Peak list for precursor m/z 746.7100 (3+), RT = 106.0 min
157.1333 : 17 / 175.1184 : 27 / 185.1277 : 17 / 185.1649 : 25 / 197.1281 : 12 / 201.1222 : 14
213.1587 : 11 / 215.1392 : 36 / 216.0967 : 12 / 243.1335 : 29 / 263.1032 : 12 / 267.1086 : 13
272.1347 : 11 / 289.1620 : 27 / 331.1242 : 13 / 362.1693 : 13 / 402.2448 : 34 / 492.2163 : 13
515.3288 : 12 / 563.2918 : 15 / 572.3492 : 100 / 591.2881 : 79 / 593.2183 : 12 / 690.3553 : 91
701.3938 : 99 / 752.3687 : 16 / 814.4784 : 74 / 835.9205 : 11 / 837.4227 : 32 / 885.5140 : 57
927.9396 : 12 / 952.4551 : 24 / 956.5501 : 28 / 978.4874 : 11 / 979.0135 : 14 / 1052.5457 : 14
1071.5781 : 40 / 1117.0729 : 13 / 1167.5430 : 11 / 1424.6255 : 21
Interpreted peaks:
157.1333 AL-CO internal
175.1184 y1+
185.1277 AL internal
215.1392 LE-CO internal
216.0967 SQ internal
243.1335 LE internal
263.1032 FD internal
267.1086 b2+
272.1347 y2-NH3+
289.1620 y2+
331.1242 DSQ internal
362.1693 VFD internal
402.2448 y3+
492.2163 b5+
515.3288 y4+
563.2918 a6+
572.3492 y5+
591.2881 b6+
690.3553 b7+
701.3938 y6+
814.4784 y7+
837.4227 b8+
885.5140 y8+
952.4551 b9+
956.5501 y9+
1071.5781 y10+
1167.5430 b11+
Peptide matches:
1. HEGPAVVFDSQDAALEGIINR 99%
Mods: none
Calculated mass: 2237.1077 Da
Matched intensity: 83%
Cleavages seen: 16 of 20
Observed mass: 2237.108 Da

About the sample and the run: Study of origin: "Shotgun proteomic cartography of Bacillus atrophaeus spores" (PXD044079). The sample under study is from Bacillus atrophaeus ATCC 9372. Sample conditions: strain: ATCC 9372; material: spores; extract: SDS-PAGE single band, trypsin digest. Digest: trypsin. Acquired on Q Exactive HF.